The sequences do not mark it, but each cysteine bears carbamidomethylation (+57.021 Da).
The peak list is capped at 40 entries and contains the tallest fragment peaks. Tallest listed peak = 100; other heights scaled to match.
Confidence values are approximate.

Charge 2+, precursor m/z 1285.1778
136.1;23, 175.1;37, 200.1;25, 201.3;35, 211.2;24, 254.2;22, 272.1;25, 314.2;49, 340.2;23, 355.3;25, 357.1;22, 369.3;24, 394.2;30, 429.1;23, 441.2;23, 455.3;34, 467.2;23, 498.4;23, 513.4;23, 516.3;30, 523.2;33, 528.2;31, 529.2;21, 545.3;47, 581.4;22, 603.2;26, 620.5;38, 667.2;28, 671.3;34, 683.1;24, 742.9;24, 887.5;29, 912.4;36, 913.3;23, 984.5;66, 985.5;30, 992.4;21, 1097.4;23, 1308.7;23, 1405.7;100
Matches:
1) TVLLAAGM(+15.99)DYLPPNIPGLGELWGR - high
Formula: C118H185N29O33S; Theoretical neutral mass: 2568.3410 Da; Mass error: +0.0 ppm; Explained intensity: 36%; Protein: Methyltransferase type 11 (MSMEI_4202, I7GD84); Order not shown by the fragments: T1-V2, L4-A5, A6-L11, P13-I15, G17-G23
Assigned peaks:
136.1;23 <immonium Y>, 175.1;37 <y(1)+>, 200.1;25 <unknown>, 201.3;35 <b(2)+>, 211.2;24 <unknown>, 254.2;22 <unknown>, 272.1;25 <unknown>, 314.2;49 <b(3)+>, 340.2;23 <unknown>, 355.3;25 <unknown>, 357.1;22 <unknown>, 369.3;24 <unknown>, 394.2;30 <unknown>, 429.1;23 <unknown>, 441.2;23 <unknown>, 455.3;34 <unknown>, 467.2;23 <unknown>, 498.4;23 <b(5)+>, 513.4;23 <y(4)-H2O+>, 516.3;30 <unknown>, 523.2;33 <unknown>, 528.2;31 <unknown>, 529.2;21 <unknown>, 545.3;47 <unknown>, 581.4;22 <unknown>, 603.2;26 <unknown>, 620.5;38 <unknown>, 667.2;28 <unknown>, 671.3;34 <unknown>, 683.1;24 <unknown>, 742.9;24 <unknown>, 887.5;29 <y(8)+>, 912.4;36 <unknown>, 913.3;23 <unknown>, 984.5;66 <y(9)+>, 985.5;30 <y(9)+ iso1>, 992.4;21 <unknown>, 1097.4;23 <unknown>, 1308.7;23 <y(12)+>, 1405.7;100 <y(13)+>

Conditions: The biological material was derived from Mycolicibacterium smegmatis. Conditions of this sample: material: whole cells; medium: Middlebrook 7H9; time: mid-exponential phase (OD600 0.8); genotype: nagA deletion mutant. Digestion enzyme: trypsin. The data come from Orbitrap Fusion. Expect fragment mass errors of up to 0.5 m/z.